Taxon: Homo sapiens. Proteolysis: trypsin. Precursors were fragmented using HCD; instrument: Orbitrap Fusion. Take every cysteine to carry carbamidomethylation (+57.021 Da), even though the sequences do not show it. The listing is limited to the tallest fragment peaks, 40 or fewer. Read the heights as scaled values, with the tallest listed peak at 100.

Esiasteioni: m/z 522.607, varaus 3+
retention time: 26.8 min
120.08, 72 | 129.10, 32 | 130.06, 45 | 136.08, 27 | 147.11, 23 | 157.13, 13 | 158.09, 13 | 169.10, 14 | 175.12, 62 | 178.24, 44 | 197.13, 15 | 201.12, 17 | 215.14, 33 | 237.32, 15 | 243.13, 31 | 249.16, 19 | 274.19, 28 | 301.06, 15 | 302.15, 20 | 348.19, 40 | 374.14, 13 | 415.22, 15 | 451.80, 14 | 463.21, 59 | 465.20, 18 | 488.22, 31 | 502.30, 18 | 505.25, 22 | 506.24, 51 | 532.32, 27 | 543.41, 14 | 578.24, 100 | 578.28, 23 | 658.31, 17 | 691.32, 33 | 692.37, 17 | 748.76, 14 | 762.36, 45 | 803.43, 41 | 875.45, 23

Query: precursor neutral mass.
1564.799 Da, calculated as (m/z − 1.00728) × 3.

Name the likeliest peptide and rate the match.
IYTAEILAIDDGSGK - 95%

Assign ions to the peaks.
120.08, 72 [?] | 129.10, 32 [y1-18] | 130.06, 45 [?] | 136.08, 27 [imm. Y] | 147.11, 23 [y1] | 157.13, 13 [?] | 158.09, 13 [?] | 169.10, 14 [?] | 175.12, 62 [?] | 178.24, 44 [?] | 197.13, 15 [?] | 201.12, 17 [?] | 215.14, 33 [?] | 237.32, 15 [?] | 243.13, 31 [?] | 249.16, 19 [a2] | 274.19, 28 [?] | 301.06, 15 [?] | 302.15, 20 [?] | 348.19, 40 [y4] | 374.14, 13 [?] | 415.22, 15 [int TAEI] | 451.80, 14 [?] | 463.21, 59 [y5] | 465.20, 18 [int YTAE] | 488.22, 31 [?] | 502.30, 18 [?] | 505.25, 22 [?] | 506.24, 51 [?] | 532.32, 27 [?] | 543.41, 14 [?] | 578.24, 100 [y6] | 578.28, 23 [b5] | 658.31, 17 [?] | 691.32, 33 [y7] | 692.37, 17 [?] | 748.76, 14 [?] | 762.36, 45 [y8] | 803.43, 41 [?] | 875.45, 23 [y9]